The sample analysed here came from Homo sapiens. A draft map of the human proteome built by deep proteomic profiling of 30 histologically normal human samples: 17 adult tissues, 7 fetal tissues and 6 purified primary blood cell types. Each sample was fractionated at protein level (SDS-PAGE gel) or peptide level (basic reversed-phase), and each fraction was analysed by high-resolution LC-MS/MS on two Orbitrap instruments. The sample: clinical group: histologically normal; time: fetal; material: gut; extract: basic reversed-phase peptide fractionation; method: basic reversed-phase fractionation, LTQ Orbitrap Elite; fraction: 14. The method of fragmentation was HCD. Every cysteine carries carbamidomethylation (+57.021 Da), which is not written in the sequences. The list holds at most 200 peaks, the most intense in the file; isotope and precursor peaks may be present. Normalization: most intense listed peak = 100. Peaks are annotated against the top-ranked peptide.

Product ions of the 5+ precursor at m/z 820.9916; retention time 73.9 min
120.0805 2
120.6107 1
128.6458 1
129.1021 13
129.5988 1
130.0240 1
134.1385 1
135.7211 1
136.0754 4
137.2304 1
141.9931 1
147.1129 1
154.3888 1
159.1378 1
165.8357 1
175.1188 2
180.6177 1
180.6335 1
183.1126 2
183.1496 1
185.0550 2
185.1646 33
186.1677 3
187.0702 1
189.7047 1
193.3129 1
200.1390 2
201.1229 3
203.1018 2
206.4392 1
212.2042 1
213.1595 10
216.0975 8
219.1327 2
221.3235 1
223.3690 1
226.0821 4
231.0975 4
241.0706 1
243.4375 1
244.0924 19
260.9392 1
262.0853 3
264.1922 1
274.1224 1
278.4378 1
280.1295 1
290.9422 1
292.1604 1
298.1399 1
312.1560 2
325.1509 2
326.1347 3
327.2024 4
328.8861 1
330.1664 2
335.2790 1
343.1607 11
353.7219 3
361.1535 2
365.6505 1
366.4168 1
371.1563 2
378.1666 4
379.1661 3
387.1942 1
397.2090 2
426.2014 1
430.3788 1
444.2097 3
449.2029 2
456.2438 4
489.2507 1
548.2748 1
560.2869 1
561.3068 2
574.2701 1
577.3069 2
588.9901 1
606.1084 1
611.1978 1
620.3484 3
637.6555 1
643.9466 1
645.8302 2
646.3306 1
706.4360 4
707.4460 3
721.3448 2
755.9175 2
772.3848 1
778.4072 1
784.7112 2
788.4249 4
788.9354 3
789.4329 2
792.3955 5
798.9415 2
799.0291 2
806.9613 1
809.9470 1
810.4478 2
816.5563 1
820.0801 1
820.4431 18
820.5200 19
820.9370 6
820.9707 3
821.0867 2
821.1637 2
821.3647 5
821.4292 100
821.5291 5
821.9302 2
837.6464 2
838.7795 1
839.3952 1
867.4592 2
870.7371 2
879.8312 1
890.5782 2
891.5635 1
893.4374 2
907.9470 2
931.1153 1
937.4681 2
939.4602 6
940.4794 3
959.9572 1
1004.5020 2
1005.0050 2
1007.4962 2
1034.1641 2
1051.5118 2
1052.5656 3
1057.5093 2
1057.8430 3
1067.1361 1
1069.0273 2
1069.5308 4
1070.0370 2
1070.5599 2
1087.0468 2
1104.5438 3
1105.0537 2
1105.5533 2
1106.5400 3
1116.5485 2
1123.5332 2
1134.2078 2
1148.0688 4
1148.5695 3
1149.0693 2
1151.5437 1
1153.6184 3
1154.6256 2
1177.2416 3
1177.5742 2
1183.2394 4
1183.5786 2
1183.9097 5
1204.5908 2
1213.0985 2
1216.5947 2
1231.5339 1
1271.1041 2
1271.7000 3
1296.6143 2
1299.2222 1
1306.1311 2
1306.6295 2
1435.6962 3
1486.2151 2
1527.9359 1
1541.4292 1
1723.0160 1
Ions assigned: 219.1327 is y_2+ +TV, 620.3484 is y_5+ +KLC, 792.3955 is y_7+ +GD, 939.4602 is y_8+ +F, 1052.5656 is y_9+ +L, 1153.6184 is y_10+ +T, 577.3069 is y_10++, 645.8302 is y_11++ +H, 809.9470 is y_14++ +KSL, 867.4592 is y_15++ +D, 1004.5020 is y_17++ +NC, 1069.0273 is y_18++ +E, 1104.5438 is y_19++ +A, 1148.0688 is y_20++ +S, 870.7371 is y_23+++ +ADE, 213.1595 is b_2+ +LV, 327.2024 is b_3+ +N, 456.2438 is b_4+ +E, 839.3952 is b_15++, 201.1229 is y_2-H2O+, 361.1535 is y_3-H2O+, 1296.6143 is y_23-H2O++, 185.1646 is a_2+, 312.1560 is internal EVT-H2O, 325.1509 is internal VNE-H2O, 330.1664 is internal EVT, 343.1607 is internal VNE, 378.1666 is internal TEF, 444.2097 is internal NEVT, 449.2029 is internal TEFA, 489.2507 is internal KTCV, 120.0805 is immonium F, 186.1677 is a_2+ isotope, 646.3306 is y_11++ isotope, 810.4478 is y_14++ isotope, 1005.0050 is y_17++ isotope, 1069.5308 is y_18++ isotope, 1070.0370 is y_18++ 2nd isotope, 1105.0537 is y_19++ isotope, 1105.5533 is y_19++ 2nd isotope, 1148.5695 is y_20++ isotope, 1149.0693 is y_20++ 2nd isotope, 1154.6256 is y_10+ isotope
Proposed sequence: LVNEVTEFAKTCVADESAENCDKSLHTLFGDKLCTV (prob. 90%)
Molecular formula: C174H278N46O62S3 | Mass error: +1.0 ppm | Cleavages seen: 18 of 35